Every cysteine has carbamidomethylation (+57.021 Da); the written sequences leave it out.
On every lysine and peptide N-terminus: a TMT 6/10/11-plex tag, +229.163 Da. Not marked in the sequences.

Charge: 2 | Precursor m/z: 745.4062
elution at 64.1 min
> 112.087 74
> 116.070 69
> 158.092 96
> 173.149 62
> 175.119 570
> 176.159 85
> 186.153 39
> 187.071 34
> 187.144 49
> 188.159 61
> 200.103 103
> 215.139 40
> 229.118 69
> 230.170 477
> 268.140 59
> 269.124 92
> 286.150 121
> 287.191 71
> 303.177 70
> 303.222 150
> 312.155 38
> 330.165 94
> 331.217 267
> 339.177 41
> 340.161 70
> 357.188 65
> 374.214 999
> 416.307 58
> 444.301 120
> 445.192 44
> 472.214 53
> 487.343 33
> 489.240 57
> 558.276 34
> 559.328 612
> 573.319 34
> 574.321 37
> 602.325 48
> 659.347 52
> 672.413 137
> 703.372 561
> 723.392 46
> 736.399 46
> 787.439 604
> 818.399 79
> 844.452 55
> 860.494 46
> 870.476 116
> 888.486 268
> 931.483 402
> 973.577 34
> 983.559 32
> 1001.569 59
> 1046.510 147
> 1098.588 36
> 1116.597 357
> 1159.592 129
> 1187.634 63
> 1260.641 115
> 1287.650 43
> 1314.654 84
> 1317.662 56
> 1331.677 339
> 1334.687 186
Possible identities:
* TLDLDTLDAQR | 99%
Modifications: only the fixed ones; Chemical formula: C60[13C]4H109N16[15N]O23; Monoisotopic mass: 1488.7987 Da; Precursor error: -0.6 ppm; Matched intensity: 81%; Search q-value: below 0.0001; Organism: Drosophila melanogaster; Order taken from the database: none
Peak assignments:
374.214 → y3
559.328 → b3
787.439 → b5
175.119 → y1
703.372 → y6
230.170 → tag ion
931.483 → y8
1116.597 → b8
888.486 → b6
331.217 → b1
303.222 → a1
1046.510 → y9
672.413 → b4
1159.592 → y10
286.150 → y2-NH3
444.301 → b2
870.476 → b6-H2O
200.103 → internal AQ
158.092 → y1-NH3
330.165 → internal LDT
818.399 → y7
112.087 → immonium R-NH3
303.177 → y2
229.118 → internal LD
357.188 → y3-NH3
1187.634 → b9
1001.569 → b7
416.307 → a2
489.240 → y4
472.214 → y4-NH3
187.144 → internal TL-CO
602.325 → y5
860.494 → a6
736.399 → parent-H2O^2
445.192 → internal DLDT
215.139 → internal TL
312.155 → internal LDT-H2O
1098.588 → b8-H2O
187.071 → internal DA
973.577 → a7
983.559 → b7-H2O

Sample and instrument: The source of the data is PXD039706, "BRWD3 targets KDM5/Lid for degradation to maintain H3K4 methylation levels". Sample origin: Drosophila melanogaster. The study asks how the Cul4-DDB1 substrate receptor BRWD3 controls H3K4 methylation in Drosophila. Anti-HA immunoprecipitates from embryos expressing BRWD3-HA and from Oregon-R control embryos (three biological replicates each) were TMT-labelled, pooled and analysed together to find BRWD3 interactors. Peptides were generated by digestion with trypsin. Acquisition details: instrument Orbitrap Fusion, fragmentation HCD.